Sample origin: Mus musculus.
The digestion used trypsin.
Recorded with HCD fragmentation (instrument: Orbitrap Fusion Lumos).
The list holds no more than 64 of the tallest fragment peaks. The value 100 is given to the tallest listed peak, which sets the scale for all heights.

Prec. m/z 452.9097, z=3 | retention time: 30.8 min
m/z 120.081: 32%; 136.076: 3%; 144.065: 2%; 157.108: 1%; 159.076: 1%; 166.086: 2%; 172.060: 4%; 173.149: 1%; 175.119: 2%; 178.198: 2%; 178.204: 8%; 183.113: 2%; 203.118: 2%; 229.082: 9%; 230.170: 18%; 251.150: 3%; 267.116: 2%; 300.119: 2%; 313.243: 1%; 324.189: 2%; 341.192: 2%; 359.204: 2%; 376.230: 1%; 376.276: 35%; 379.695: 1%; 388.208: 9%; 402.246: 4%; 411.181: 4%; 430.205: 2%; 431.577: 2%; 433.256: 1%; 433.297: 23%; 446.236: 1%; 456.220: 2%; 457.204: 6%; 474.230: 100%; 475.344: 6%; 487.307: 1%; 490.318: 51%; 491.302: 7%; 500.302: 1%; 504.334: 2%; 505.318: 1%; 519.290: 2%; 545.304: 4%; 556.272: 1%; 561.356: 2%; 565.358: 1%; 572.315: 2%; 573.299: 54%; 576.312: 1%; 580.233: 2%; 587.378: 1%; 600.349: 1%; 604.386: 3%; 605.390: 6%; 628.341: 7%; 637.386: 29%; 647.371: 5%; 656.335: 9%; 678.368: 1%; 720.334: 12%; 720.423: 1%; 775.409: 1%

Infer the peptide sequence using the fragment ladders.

The precursor at m/z 452.9097 with charge 3+ has a neutral mass of 1355.707 Da.

Series: y; read from: C-terminus; start: water plus a proton (19.018):
y1 376.276: +357.258 = K(+229.16)
y2 433.297: +57.021 = G
y3 490.318: +57.021 = G
y4 637.386: +147.068 = F
Interval from the last y ion to the full peptide (MH+): 719.33 = residues left unassigned

b ladder, read from the N-terminal end, beginning with a proton (1.007):
b 359.204: +358.197 = residues left unassigned
b 474.230: +115.026 = D
b 573.299: +99.069 = V
b 720.334: +147.035 = M(+15.99)

Combined: (358.197 Da)DVM[+15.9949]FGGK[+229.1629]. These steps give only the mass of each gap.

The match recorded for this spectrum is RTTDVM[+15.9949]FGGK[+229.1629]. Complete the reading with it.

358.197 = RTT (calculated 358.196)
Whole peptide: calculated 1355.707 Da, measured 1355.707.

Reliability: 99%
Peak labels: 120.081 Imm-F | 230.170 whole tag | 341.192 b3-H2O | 359.204 b3 | 376.276 y1 | 431.577 precursor-CH4SO^3+ | 433.297 y2 | 446.236 a4 | 456.220 b4-H2O | 457.204 b4-NH3 | 474.230 b4 | 490.318 y3 | 545.304 a5 | 556.272 b5-NH3 | 573.299 b5 | 637.386 y4 | 656.335 b6-CH4SO | 720.334 b6 | 720.423 y5-CH4SO